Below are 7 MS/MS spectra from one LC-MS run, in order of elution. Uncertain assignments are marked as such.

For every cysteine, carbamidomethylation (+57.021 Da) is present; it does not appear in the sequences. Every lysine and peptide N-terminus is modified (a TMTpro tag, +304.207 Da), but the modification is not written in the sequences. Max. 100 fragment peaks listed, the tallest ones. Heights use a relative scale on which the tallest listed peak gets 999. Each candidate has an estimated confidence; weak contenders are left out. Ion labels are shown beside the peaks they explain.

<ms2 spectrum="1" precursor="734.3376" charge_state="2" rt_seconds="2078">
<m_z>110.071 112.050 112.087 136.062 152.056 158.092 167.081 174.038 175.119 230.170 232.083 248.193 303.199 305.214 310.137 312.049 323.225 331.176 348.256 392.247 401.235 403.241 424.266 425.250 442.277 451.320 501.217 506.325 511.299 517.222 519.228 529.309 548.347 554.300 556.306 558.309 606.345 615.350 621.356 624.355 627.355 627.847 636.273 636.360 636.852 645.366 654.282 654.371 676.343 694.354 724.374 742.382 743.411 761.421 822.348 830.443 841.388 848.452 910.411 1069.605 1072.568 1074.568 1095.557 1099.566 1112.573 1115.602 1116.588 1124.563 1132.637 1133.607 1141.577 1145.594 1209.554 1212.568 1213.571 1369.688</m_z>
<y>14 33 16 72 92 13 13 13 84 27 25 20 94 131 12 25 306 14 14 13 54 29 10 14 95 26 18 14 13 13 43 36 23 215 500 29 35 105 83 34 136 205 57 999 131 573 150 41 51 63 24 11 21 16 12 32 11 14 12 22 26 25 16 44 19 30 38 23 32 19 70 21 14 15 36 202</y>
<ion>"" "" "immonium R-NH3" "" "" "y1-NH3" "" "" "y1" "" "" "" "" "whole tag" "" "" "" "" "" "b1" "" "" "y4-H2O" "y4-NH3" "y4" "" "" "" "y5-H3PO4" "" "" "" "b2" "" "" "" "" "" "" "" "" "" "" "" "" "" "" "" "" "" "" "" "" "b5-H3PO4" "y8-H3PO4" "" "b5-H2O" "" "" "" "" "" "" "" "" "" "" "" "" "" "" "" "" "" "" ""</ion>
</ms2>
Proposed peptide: SRS[+79.9663]GSS[+79.9663]PGLR [uncertain]; alternatively SRSGS[+79.9663]S[+79.9663]PGLR [outside chance]; alternatively SRS[+79.9663]GS[+79.9663]SPGLR [outside chance]
These differ only in where the modification sits.

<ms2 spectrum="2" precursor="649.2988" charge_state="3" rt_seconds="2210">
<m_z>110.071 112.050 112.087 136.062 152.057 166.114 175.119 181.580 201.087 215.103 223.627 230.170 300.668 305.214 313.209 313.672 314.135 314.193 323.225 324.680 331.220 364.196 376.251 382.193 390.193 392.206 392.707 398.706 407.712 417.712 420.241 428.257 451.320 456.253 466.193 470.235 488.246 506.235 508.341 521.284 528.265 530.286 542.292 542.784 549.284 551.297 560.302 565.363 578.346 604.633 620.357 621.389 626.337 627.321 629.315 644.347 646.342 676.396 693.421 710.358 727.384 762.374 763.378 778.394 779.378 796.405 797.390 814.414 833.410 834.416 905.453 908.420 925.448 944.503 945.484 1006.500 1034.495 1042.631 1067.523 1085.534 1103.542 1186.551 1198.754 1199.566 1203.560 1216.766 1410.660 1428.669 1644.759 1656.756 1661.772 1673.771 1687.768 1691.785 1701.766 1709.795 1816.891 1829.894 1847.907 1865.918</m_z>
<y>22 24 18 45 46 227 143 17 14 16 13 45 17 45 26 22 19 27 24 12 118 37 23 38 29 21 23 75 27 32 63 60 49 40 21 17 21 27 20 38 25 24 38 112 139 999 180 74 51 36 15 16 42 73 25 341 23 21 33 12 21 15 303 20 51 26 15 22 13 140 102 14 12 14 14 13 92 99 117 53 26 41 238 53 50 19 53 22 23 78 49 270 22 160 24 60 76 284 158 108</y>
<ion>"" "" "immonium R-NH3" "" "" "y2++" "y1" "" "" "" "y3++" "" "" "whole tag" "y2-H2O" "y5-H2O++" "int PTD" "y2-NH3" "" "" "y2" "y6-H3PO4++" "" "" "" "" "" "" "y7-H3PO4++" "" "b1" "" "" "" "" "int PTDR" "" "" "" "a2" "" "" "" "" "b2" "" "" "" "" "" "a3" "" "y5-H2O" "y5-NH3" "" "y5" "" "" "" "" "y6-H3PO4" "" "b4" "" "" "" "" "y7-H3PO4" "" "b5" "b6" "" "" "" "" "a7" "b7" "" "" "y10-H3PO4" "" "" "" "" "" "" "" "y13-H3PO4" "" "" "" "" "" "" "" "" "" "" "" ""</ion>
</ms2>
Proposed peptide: DEVDAAEST[+79.9663]PTDRR [secure]
Precursor error: -0.3 ppm | Backbone bonds with an ion: 10 of 13 | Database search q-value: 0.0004

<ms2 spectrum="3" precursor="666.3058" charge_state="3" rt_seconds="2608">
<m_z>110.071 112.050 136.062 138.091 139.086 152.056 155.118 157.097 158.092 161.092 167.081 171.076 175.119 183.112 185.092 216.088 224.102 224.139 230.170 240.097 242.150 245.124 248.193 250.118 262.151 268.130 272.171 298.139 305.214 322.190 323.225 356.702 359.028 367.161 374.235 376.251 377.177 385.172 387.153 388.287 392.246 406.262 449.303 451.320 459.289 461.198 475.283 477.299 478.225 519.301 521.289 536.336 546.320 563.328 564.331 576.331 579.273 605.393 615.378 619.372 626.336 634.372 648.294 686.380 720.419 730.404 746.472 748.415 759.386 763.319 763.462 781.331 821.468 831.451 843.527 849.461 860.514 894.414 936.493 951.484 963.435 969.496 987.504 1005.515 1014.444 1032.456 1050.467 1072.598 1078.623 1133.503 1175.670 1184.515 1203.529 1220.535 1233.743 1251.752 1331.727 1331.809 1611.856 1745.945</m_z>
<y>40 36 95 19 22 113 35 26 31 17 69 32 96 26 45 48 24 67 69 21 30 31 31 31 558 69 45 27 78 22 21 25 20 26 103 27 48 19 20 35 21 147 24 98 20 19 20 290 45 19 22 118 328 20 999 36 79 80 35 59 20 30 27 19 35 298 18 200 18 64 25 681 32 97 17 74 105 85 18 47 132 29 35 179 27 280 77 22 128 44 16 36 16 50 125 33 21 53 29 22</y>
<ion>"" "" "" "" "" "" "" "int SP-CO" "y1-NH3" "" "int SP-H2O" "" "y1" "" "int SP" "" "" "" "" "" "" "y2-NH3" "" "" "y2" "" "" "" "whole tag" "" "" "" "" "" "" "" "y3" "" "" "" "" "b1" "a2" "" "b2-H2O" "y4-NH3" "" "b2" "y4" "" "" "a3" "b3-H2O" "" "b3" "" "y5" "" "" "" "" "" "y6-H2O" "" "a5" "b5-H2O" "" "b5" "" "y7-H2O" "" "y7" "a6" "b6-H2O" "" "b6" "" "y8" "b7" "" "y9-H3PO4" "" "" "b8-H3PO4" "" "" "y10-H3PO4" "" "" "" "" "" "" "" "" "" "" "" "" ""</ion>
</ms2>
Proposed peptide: TASPSTSS[+79.9663]IDSTTDSR [secure]
Precursor error: -0.1 ppm | Backbone bonds with an ion: 13 of 15 | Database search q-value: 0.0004

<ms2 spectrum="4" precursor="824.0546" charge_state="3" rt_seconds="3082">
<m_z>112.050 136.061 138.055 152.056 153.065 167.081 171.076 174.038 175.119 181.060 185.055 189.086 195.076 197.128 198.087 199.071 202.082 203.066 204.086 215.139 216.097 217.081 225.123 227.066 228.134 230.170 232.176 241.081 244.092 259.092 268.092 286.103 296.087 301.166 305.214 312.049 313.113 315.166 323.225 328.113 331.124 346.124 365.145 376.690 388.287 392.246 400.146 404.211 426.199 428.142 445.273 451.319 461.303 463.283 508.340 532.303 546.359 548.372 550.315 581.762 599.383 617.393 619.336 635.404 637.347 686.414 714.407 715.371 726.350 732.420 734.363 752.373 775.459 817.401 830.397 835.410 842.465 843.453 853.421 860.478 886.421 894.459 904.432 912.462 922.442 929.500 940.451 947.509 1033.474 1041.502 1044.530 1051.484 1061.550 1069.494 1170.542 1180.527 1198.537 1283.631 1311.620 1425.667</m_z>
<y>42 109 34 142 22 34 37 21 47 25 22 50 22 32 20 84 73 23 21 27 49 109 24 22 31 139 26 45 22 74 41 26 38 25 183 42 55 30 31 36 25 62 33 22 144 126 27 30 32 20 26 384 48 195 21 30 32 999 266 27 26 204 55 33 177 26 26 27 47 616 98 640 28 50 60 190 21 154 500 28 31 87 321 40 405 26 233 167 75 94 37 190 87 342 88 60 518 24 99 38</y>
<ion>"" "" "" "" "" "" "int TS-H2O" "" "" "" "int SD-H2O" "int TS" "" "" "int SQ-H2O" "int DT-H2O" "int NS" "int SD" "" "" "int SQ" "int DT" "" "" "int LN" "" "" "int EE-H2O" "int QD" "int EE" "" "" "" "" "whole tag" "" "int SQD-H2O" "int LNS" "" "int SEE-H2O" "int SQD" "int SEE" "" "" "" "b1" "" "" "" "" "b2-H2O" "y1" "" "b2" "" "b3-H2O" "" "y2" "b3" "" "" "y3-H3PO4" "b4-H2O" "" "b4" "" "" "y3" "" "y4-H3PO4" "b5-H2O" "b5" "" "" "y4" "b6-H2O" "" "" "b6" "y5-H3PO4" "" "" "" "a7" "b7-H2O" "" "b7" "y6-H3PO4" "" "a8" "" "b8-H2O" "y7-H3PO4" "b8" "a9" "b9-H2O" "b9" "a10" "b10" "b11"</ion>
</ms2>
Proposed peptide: SASSDTSEELNSQDS[+79.9663]PK [secure]
Precursor error: +0.6 ppm | Backbone bonds with an ion: 15 of 16 | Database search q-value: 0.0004

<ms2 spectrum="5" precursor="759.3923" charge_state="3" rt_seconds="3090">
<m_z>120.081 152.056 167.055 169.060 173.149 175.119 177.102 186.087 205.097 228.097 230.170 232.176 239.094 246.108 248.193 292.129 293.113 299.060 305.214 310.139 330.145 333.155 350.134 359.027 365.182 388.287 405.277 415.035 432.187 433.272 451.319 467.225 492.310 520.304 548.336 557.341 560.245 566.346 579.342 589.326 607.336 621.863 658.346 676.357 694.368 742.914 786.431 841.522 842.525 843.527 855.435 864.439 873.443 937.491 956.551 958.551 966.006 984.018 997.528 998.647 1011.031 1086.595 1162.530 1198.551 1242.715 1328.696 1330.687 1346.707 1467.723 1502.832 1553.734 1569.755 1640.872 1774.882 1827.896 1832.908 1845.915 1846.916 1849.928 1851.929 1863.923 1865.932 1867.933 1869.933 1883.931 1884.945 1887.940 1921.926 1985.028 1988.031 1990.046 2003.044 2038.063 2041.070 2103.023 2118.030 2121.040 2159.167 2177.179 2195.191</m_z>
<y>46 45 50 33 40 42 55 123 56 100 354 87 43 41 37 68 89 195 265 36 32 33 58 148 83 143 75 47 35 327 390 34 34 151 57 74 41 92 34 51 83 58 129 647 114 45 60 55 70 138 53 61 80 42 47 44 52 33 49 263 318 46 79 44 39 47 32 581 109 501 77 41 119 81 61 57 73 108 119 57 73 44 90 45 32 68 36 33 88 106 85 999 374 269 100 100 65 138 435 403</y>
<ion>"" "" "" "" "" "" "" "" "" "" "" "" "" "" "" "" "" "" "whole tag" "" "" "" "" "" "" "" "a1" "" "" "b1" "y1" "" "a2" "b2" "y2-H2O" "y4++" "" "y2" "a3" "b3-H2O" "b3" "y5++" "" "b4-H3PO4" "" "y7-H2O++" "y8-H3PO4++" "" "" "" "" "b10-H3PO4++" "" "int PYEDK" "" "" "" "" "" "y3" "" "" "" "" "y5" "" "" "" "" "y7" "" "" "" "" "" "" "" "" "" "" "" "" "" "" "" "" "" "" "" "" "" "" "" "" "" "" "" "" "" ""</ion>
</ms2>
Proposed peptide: QSSS[+79.9663]PYEDKDK [secure]
Precursor error: -0.2 ppm | Backbone bonds with an ion: 9 of 10 | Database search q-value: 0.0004

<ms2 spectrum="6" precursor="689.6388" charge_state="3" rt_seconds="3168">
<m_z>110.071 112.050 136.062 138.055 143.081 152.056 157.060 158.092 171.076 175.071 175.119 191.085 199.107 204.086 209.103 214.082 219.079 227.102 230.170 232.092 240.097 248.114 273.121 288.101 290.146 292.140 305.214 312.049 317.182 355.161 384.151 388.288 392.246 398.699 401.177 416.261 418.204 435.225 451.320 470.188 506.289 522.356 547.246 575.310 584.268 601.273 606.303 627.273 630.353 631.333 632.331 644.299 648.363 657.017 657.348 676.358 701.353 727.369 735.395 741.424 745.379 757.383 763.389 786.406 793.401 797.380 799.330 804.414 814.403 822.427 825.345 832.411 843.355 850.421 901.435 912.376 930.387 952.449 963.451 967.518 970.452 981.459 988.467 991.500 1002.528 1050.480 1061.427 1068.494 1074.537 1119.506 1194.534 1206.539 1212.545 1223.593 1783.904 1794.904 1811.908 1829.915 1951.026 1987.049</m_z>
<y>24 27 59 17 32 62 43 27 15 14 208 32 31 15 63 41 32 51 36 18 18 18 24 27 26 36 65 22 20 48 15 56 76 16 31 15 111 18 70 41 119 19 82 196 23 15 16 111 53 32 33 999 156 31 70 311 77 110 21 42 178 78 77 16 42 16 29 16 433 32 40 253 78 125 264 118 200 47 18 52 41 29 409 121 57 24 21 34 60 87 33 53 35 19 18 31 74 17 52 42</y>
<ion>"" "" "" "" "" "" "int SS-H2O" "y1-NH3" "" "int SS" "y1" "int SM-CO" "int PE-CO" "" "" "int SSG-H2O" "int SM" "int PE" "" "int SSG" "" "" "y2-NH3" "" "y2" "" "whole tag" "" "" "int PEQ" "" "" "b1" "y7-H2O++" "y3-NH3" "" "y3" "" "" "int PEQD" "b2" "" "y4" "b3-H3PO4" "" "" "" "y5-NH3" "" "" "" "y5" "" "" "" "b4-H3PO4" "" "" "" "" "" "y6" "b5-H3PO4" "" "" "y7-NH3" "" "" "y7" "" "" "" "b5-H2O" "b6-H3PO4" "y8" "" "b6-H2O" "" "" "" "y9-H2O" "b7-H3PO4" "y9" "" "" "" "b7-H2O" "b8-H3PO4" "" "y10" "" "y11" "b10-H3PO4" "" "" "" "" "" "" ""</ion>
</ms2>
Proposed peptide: SNS[+79.9663]TSSMSSGLPEQDR [probable]
Precursor error: -0.1 ppm | Backbone bonds with an ion: 13 of 15 | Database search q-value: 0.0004

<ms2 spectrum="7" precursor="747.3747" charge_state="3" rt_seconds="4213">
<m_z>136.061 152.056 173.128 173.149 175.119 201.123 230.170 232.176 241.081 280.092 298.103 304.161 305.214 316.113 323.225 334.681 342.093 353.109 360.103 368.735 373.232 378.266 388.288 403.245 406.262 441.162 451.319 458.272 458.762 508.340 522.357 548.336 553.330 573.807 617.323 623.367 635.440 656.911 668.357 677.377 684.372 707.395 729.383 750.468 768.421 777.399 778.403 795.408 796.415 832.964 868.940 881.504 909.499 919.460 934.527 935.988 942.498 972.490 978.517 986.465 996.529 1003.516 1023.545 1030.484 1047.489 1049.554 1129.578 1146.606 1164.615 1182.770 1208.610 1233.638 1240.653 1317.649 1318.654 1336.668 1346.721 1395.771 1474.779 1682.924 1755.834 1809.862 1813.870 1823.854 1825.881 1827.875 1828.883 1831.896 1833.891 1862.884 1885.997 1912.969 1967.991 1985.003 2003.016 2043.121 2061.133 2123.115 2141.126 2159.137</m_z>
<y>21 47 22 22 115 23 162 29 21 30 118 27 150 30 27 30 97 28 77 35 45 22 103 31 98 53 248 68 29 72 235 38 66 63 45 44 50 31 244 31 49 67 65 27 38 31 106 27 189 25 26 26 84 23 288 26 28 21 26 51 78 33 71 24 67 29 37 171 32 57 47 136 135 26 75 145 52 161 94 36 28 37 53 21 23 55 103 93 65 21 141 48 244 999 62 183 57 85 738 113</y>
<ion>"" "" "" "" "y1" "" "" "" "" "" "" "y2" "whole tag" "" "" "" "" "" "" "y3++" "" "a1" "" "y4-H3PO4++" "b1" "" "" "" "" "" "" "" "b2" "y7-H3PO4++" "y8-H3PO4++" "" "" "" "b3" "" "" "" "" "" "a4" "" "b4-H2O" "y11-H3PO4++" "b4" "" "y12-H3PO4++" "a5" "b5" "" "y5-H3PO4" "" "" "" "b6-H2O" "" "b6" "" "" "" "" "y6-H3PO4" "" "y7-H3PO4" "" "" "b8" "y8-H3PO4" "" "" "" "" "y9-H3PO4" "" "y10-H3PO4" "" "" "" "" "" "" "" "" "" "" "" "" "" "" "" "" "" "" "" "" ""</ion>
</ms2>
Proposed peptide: TFDQLSPDES[+79.9663]KER [secure]
Precursor error: +0.2 ppm | Backbone bonds with an ion: 10 of 12

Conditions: The sample material stems from Mus musculus. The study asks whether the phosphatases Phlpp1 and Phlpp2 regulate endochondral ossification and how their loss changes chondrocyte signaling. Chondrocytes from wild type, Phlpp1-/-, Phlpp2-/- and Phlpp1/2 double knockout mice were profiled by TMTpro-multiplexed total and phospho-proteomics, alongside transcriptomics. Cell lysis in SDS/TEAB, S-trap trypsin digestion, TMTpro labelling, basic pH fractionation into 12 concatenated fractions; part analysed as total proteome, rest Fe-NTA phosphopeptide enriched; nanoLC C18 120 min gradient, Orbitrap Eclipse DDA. The sample: material: chondrocytes; extract: phosphopeptide enriched (Fe-NTA); fraction: 07. Proteins were cut into peptides with trypsin.